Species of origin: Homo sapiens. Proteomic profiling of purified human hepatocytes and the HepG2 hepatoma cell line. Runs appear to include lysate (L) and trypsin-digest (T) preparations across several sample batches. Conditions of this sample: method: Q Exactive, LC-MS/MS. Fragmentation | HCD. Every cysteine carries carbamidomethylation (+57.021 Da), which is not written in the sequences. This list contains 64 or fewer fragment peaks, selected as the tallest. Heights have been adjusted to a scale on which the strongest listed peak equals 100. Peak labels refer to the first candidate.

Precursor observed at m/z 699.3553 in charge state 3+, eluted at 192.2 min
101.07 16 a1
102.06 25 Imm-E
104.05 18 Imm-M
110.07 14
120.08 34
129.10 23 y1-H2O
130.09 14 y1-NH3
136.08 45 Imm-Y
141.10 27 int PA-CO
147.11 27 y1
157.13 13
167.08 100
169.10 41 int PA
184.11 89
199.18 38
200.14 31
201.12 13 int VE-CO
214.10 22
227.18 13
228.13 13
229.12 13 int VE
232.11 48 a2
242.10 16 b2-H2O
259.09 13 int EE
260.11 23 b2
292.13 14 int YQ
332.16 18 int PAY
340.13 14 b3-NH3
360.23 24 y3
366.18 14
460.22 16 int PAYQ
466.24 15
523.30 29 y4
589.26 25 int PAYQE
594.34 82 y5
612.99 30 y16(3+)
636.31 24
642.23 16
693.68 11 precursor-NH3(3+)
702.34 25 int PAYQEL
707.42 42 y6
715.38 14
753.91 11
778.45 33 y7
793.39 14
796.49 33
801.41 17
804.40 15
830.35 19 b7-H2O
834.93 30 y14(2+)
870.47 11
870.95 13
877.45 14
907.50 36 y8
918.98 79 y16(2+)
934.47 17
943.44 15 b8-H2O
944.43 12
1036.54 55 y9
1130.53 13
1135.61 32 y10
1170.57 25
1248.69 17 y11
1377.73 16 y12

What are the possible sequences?
QMPAYQELVEEAIAYGRK (99%)